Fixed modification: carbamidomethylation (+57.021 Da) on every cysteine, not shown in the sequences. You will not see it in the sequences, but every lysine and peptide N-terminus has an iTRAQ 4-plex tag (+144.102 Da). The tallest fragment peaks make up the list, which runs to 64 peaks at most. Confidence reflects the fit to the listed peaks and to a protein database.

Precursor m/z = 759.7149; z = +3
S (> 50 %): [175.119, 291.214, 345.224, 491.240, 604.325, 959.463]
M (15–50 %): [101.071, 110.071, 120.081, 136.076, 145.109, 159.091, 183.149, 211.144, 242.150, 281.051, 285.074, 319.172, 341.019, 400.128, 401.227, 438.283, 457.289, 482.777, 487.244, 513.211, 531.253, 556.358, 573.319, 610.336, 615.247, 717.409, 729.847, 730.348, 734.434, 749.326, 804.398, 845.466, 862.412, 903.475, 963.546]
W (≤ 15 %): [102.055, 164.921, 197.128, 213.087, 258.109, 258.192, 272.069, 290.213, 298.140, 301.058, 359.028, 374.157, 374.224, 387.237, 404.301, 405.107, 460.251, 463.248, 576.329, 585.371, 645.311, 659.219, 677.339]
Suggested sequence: TNMLLQLDGSTPICEDIGR
Chance of being right: 99%
Could also be: none in contention
Mods: only the fixed ones
Formula: C92[13C]3H161N26[15N]O33S2
Precursor error: -1.5 ppm
Share of listed intensity explained: 40%
Bonds covered: 10 of 18
From protein: Mitochondrial-processing peptidase subunit beta (Pmpcb, Q9CXT8)
Location: 406-424
Measured neutral mass: 2276.123 Da
Residues the ladder does not order: T1-M3, L7-T11, C14-E15, I17-G18
Interpreted peaks:
* 604.325 = b(4)
* 491.240 = b(3)
* 959.463 = y(8)
* 175.119 = y(1)
* 345.224 = y(3)
* 145.109 = whole tag
* 845.466 = b(6)
* 717.409 = b(5)
* 749.326 = y(6)
* 862.412 = y(7)
* 101.071 = imm Q
* 615.247 = internal PICED
* 576.329 = a(4)
* 405.107 = internal CED
* 463.248 = a(3)
* 102.055 = imm E
* 460.251 = y(4)

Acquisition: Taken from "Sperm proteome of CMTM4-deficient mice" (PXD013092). The sample under study is from Mus musculus. Sample details: material: sperm; itraq mix: Cmtm4 knockout and wild type. The proteins had been digested by trypsin. The peptides were measured on Q Exactive.